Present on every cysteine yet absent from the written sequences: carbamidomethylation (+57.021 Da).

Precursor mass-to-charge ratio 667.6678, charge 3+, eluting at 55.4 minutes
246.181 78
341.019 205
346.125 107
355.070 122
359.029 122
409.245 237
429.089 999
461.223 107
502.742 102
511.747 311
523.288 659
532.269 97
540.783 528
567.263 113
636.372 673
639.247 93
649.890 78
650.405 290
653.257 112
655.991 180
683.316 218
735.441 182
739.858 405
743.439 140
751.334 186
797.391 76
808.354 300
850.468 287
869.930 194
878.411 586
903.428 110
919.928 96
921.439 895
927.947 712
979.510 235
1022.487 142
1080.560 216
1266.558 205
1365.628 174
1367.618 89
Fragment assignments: 246.18 -> y2 +VK | 409.25 -> y3 +Y | 523.29 -> y4 +N | 636.37 -> y5 +L | 735.44 -> y6 +V | 850.47 -> y7 +D | 979.51 -> y8 +E | 1080.56 -> y9 +T | 540.78 -> y9(2+) | 751.33 -> b6 | 808.35 -> b7 +G | 921.44 -> b8 +I | 1022.49 -> b9 +T | 1266.56 -> b11 +ED | 1365.63 -> b12 +V | 532.27 -> y9-17(2+) | 869.93 -> y15-18(2+) | 903.43 -> b8-18 | 346.13 -> internal-TED
Peptide candidates:
1. MLYDDLGITEDVLNYVK (99%)
Modified residues: none
Molecular formula: C90H141N19O30S
Precursor error: +0.2 ppm
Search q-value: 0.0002

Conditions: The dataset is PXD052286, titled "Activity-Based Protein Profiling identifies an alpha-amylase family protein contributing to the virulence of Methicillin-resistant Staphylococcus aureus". Sample organism: Staphylococcus aureus. Recorded for this sample: strain: USA300 JE2; material: cells; medium: tryptic soy agar with 100 mM MgCl2; time: 24 h growth; extract: streptavidin enrichment of probe-labelled proteins. Cleaved with trypsin. The measurements used LTQ Orbitrap as the mass spectrometer and CID for fragmentation.